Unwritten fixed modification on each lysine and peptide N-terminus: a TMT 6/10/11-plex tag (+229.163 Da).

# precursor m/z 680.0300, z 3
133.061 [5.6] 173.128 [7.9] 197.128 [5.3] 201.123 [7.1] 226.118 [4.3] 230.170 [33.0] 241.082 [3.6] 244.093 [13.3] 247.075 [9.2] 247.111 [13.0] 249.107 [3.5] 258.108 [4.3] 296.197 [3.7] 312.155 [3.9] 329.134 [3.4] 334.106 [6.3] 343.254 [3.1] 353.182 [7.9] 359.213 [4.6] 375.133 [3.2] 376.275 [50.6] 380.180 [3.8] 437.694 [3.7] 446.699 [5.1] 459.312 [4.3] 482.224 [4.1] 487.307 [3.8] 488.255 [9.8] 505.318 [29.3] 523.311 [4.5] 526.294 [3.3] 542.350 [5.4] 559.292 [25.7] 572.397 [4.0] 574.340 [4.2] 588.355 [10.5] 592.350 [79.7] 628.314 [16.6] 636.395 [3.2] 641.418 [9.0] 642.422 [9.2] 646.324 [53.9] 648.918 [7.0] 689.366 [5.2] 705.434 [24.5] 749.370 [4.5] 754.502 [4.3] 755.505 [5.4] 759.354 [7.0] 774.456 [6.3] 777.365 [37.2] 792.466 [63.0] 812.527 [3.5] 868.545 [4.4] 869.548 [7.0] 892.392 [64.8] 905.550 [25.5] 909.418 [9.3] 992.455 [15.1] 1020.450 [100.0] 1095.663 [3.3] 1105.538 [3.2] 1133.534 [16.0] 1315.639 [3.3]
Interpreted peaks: 1020.45 (b7), 592.35 (y3), 892.39 (b6), 792.47 (y5), 646.32 (b4), 376.28 (y1), 777.37 (b5), 230.17 (tag ion), 505.32 (y2), 559.29 (b3), 905.55 (y6), 705.43 (y4), 628.31 (b4-H2O), 1133.53 (b8), 992.46 (a7), 244.09 (internal DQ), 488.26 (b2), 247.08 (internal MD), 173.13 (internal IS-CO), 201.12 (internal IS), 759.35 (b5-H2O), 774.46 (y5-H2O), 334.11 (internal SMD), 359.21 (b1), 749.37 (a5), 574.34 (y3-H2O), 487.31 (y2-H2O), 1315.64 (b10-H2O), 1105.54 (a8), 375.13 (internal MDQ)
Candidate: EEASMDQIISLSEK
Estimated confidence: 99%
Molecular formula: C81[13C]8H150N18[15N]2O31S
Precursor mass error: -1.2 ppm
Explained intensity: 80%
Residues the ladder does not order: none

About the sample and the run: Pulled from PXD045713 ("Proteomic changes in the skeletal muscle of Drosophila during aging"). Sample organism: Drosophila melanogaster. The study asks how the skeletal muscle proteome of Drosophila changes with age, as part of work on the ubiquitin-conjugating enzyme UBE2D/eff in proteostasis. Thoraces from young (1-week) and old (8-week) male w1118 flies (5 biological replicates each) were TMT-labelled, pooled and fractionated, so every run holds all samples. Conditions of this sample: run type: fraction series; strain: w1118; material: thorax (skeletal muscle), male; mixed conditions: age 1 week and 8 weeks; fraction: 9. The protease used was trypsin. Instrument = Orbitrap Fusion; fragmentation = HCD.